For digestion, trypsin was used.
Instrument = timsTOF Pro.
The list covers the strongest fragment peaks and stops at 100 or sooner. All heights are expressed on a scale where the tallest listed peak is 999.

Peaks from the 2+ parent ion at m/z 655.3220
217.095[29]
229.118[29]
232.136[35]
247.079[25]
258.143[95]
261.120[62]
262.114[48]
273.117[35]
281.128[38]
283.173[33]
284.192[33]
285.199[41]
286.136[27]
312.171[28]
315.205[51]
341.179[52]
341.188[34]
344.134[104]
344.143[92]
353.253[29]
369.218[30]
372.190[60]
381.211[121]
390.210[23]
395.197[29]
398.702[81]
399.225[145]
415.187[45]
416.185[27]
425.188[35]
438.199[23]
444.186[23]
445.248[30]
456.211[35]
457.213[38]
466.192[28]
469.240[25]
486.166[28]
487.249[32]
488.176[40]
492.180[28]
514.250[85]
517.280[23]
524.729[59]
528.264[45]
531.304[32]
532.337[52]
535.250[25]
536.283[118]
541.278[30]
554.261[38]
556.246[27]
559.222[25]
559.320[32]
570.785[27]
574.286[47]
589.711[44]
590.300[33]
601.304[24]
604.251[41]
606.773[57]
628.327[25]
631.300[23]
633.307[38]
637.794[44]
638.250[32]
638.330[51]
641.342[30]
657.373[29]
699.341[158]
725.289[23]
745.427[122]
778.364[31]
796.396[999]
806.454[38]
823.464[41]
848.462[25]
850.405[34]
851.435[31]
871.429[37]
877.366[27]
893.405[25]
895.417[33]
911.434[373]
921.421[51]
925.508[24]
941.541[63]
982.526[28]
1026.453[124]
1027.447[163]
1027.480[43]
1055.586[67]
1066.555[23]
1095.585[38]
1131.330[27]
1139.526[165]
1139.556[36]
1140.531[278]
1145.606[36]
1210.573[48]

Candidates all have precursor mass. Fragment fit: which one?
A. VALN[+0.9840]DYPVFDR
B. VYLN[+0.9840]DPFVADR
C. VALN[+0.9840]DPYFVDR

The answer is C, VALN[+0.9840]DPYFVDR. The b and y ions that match come to 11 for A, 2 for B and 13 for C.

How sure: 99%
Fragment matches: y4 = 536.28; y5 = 699.34; y6 = 796.40; y6^2+ = 398.70; y7 = 911.43; y7^2+ = 456.21; y8 = 1026.45; y9 = 1139.53; y10 = 1210.57; b3 = 284.19; b4 = 399.23; b5 = 514.25; b8 = 921.42; y2-NH3 = 273.12; y3-NH3 = 372.19; y7-H2O = 893.41; b4-H2O = 381.21; internal LN[+0.9840] = 229.12; internal LN[+0.9840]D = 344.14